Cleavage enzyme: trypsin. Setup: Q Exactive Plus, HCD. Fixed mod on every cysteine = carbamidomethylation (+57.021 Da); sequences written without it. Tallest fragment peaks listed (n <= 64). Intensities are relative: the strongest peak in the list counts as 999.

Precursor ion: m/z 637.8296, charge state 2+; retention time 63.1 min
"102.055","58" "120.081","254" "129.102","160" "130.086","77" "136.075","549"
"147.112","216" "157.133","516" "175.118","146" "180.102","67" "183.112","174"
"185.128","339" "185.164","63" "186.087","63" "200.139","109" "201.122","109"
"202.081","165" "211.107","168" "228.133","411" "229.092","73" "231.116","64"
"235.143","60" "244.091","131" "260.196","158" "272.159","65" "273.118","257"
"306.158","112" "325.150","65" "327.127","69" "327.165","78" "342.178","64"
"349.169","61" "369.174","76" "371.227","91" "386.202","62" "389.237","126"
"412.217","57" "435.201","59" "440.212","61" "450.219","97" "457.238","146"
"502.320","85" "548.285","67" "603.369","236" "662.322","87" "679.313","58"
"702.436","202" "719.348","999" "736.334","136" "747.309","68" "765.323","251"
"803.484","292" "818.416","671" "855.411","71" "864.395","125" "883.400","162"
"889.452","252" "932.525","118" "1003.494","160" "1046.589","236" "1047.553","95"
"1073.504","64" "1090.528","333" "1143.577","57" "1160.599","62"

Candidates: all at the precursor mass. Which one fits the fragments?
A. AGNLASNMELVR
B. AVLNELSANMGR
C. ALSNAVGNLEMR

ALSNAVGNLEMR, candidate C.

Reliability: 99%
Fragment matches: y1 (175.118) | y2 (306.158) | y3 (435.201) | y4 (548.285) | y5 (662.322) | y6 (719.348) | y7 (818.416) | y8 (889.452) | y9 (1003.494) | y10 (1090.528) | b2 (185.128) | b3 (272.159) | b4 (386.202) | b5 (457.238) | y10-NH3 (1073.504) | b4-NH3 (369.174) | b5-NH3 (440.212) | a2 (157.133) | internal-SNA (273.118) | imm(E) (102.055)
Further peaks fit a co-eluting peptide: LNNETVTIELK (2+, m/z 637.35): y1 (147.112) | b2 (228.133) | y2 (260.196) | b3 (342.178) | y3 (389.237) | y4 (502.320) | y5 (603.369) | y6 (702.436) | y7 (803.484) | y8 (932.525)